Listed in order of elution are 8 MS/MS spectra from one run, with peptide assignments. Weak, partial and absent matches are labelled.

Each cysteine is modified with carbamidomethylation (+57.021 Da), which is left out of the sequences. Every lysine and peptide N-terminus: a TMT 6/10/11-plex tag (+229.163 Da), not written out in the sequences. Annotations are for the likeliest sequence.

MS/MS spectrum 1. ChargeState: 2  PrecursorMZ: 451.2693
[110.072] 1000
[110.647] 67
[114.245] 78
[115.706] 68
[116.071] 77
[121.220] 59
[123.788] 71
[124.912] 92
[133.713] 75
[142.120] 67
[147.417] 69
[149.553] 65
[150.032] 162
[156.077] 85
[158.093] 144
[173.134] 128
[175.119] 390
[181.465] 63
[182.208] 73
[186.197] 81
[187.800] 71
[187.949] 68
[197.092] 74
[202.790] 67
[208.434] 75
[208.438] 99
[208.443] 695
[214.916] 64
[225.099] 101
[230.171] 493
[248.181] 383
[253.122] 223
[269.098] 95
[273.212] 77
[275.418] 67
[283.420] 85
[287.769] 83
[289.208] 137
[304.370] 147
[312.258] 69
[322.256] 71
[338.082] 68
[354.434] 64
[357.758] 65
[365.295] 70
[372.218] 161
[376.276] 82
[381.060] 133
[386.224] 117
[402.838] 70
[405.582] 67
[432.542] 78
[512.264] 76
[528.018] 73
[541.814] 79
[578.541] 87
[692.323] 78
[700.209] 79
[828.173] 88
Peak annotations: no assignments
Candidate peptides: unidentified
Measured neutral mass: 900.524 Da

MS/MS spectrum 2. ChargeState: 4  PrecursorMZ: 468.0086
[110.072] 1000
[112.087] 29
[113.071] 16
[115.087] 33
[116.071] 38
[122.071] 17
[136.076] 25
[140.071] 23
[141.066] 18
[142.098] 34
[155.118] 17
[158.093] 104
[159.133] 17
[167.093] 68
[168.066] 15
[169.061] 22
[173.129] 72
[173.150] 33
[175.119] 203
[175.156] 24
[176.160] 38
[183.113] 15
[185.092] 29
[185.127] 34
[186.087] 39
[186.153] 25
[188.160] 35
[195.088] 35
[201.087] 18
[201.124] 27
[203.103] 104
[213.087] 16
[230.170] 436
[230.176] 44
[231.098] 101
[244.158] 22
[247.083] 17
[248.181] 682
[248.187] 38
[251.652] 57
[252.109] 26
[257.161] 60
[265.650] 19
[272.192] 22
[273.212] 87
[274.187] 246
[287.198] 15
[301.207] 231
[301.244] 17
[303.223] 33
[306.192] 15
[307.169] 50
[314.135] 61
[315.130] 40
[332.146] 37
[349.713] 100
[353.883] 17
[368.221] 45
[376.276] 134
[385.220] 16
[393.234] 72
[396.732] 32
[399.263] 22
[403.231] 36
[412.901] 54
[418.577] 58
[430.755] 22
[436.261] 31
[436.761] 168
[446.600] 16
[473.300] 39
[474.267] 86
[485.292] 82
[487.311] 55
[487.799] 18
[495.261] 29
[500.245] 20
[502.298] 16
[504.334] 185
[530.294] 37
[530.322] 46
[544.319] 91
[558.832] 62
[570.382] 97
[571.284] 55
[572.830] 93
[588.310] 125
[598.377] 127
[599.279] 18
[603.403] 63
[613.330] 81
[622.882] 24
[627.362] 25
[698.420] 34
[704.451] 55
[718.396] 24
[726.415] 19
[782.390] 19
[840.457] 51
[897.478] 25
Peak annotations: no assignments
Candidate peptides: unknown
Measured neutral mass: 1868.005 Da

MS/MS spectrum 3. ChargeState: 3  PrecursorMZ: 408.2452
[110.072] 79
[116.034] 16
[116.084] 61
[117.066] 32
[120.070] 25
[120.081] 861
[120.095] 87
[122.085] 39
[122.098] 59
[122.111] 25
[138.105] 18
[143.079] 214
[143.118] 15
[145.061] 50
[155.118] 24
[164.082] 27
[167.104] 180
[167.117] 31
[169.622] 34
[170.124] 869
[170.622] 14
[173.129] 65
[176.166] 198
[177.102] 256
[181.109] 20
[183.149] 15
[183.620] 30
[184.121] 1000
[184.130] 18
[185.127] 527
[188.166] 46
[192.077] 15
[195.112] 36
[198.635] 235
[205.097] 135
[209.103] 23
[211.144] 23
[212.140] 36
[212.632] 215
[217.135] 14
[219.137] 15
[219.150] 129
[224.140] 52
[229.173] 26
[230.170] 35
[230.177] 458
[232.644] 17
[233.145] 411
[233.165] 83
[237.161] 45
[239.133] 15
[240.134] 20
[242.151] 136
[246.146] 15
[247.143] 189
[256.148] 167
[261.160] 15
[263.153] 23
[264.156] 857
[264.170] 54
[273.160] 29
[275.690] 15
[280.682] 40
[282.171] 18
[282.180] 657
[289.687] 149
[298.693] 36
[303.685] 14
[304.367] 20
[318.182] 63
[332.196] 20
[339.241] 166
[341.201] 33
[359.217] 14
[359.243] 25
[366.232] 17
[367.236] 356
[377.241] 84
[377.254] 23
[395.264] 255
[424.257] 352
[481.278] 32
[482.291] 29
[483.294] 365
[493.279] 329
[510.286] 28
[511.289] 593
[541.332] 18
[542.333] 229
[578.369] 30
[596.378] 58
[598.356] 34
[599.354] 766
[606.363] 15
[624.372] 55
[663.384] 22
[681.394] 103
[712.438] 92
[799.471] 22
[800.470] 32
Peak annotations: no assignments
Candidate peptides: no peptide assigned
Measured neutral mass: 1221.714 Da

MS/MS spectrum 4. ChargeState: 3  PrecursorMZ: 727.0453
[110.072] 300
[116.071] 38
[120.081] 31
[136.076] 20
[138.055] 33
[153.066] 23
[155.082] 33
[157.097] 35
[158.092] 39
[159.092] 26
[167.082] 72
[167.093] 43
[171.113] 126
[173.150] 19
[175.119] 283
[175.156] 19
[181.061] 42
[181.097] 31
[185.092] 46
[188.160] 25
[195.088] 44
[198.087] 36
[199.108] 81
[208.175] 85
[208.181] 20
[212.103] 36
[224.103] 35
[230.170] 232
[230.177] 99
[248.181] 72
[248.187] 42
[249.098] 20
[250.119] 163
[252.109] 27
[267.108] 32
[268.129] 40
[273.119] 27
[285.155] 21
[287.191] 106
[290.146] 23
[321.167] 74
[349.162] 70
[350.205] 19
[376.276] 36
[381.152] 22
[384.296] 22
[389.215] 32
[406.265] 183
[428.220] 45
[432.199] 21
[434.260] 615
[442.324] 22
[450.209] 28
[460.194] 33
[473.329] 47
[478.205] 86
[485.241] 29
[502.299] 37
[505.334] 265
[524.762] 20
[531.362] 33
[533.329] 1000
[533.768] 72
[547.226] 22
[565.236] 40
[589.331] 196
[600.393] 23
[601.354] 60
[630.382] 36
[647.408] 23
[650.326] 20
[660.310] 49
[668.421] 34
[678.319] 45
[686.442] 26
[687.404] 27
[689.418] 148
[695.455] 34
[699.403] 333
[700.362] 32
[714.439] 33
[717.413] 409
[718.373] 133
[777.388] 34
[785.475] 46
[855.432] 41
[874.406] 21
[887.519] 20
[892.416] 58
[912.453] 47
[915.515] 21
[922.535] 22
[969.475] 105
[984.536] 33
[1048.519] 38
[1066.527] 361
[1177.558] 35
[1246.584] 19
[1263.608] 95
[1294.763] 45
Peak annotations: no assignments
Candidate peptides: not identified
Measured neutral mass: 2178.114 Da

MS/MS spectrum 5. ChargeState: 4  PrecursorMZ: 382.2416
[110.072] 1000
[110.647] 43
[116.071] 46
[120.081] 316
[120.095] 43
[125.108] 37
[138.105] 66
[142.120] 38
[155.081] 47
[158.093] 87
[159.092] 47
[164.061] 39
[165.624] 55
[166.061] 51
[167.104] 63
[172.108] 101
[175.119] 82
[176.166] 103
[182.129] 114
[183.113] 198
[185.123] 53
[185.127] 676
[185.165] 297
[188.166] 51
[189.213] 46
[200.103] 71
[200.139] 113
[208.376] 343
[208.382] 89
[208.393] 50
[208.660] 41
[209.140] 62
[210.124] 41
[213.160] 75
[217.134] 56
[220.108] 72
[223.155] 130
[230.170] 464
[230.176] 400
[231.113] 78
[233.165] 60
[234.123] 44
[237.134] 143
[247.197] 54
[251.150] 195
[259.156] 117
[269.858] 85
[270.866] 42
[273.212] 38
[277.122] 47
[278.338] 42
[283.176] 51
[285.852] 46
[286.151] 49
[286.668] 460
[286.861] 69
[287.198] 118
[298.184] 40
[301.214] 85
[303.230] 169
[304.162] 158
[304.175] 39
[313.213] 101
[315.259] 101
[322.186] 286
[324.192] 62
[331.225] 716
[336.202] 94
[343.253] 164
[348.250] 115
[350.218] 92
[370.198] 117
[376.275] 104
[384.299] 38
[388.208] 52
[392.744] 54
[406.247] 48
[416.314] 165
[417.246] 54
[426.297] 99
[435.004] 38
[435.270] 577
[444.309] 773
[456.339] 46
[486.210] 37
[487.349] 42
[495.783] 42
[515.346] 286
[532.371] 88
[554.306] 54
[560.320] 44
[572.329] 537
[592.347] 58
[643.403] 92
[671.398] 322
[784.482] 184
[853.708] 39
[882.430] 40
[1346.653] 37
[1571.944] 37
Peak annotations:
- 175.12: y1 +R
- 331.23: y2 +R
- 444.31: y3 +L
- 515.35: y4 +A
- 287.20: b1 +G
- 572.33: b4 +GDL
- 671.40: b5 +V
- 784.48: b6 +L
- 158.09: y1-17
- 313.21: y2-18
- 426.30: y3-18
- 643.40: a5
- 230.17: tag ion
Candidate peptides: {"GGDLVLGLGALRR": "likely, 65%"}
Measured neutral mass: 1524.937 Da

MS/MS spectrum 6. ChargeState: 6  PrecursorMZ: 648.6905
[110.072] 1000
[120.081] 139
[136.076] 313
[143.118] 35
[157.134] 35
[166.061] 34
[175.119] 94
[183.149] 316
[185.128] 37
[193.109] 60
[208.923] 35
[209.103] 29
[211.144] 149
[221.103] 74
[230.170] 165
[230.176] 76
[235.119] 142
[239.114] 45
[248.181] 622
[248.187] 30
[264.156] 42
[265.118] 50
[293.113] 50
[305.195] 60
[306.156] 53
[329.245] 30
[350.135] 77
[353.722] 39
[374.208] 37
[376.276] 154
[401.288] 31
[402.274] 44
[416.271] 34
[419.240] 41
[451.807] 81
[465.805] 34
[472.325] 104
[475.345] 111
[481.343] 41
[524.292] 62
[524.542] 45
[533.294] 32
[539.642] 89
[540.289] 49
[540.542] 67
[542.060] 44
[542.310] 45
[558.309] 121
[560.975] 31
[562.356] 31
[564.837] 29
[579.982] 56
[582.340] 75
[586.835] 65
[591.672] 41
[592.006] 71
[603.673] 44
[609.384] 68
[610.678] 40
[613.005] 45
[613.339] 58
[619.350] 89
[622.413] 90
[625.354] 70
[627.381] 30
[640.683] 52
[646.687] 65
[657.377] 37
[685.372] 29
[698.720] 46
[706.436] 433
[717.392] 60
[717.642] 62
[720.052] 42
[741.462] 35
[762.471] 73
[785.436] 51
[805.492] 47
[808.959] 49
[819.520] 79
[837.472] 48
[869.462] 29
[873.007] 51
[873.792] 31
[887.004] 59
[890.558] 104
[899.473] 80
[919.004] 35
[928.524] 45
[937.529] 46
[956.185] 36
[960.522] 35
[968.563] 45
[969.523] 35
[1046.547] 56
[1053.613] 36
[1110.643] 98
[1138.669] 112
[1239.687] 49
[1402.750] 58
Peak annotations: no assignments
Candidate peptides: not identified
Measured neutral mass: 3886.099 Da

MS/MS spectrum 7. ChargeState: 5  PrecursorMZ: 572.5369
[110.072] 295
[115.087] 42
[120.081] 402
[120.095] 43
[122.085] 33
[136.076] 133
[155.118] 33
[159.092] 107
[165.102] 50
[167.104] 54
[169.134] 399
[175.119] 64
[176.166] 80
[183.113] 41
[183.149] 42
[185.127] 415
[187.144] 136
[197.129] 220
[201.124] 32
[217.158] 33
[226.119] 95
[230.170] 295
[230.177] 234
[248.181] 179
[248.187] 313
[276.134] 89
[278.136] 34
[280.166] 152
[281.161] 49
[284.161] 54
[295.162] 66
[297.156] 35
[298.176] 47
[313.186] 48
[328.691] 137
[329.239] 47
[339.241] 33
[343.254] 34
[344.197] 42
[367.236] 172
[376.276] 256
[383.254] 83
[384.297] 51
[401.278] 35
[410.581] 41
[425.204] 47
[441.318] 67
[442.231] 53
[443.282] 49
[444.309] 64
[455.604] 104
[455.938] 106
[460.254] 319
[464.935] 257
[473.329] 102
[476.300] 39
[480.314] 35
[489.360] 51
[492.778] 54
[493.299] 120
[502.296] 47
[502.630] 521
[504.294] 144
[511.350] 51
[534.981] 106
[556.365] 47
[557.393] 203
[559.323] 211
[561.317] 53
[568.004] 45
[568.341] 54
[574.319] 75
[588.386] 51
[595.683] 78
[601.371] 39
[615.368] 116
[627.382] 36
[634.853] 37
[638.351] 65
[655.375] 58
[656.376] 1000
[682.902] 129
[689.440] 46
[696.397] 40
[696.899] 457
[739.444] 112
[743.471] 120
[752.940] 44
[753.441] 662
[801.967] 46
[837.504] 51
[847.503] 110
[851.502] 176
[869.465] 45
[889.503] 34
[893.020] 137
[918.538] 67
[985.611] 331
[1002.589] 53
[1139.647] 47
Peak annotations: no assignments
Candidate peptides: no reliable match
Measured neutral mass: 2857.648 Da

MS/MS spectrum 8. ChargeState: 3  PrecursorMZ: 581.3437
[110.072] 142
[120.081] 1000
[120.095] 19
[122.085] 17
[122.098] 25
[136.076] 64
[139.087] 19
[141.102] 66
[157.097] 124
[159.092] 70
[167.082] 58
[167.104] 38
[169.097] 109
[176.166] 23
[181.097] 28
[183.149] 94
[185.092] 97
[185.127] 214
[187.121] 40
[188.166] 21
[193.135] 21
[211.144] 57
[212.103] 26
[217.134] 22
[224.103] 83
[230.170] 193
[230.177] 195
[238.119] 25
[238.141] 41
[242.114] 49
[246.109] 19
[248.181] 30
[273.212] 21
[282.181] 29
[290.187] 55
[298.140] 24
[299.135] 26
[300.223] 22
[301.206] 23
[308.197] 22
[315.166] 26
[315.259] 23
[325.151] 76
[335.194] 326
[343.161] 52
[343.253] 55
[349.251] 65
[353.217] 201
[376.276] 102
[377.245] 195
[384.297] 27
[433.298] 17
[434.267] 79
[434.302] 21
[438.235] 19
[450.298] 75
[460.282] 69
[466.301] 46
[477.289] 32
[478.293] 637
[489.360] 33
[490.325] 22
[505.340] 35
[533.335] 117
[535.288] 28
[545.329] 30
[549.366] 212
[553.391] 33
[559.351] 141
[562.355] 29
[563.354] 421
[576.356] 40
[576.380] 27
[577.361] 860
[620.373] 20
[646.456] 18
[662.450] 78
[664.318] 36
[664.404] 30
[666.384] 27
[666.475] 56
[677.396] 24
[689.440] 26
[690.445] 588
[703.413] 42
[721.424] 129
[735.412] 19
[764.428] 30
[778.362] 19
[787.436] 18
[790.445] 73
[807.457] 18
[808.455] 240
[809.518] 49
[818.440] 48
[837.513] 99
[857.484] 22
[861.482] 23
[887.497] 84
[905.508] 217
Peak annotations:
- 376.28: y1 +K
- 576.36: y3 +EA
- 689.44: y4 +L
- 905.51: y6 +SE
- 377.25: b1 +F
- 490.33: b2 +I
- 577.36: b3 +S
- 690.45: b4 +L
- 837.51: b5 +F
- 887.50: y6-18
- 559.35: b3-18
- 349.25: a1
- 549.37: a3
- 662.45: a4
- 809.52: a5
- 120.08: imm. F
- 230.17: tag ion
Candidate peptides: {"FISLFSELEAK": "likely, 80%"}
Measured neutral mass: 1741.009 Da

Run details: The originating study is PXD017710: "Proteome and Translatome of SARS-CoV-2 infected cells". The sample comes from Homo sapiens. Sample conditions: run type: fraction series; material: cells; fraction: 8. The sample was digested using trypsin. Recorded with HCD fragmentation (instrument: Q Exactive HF).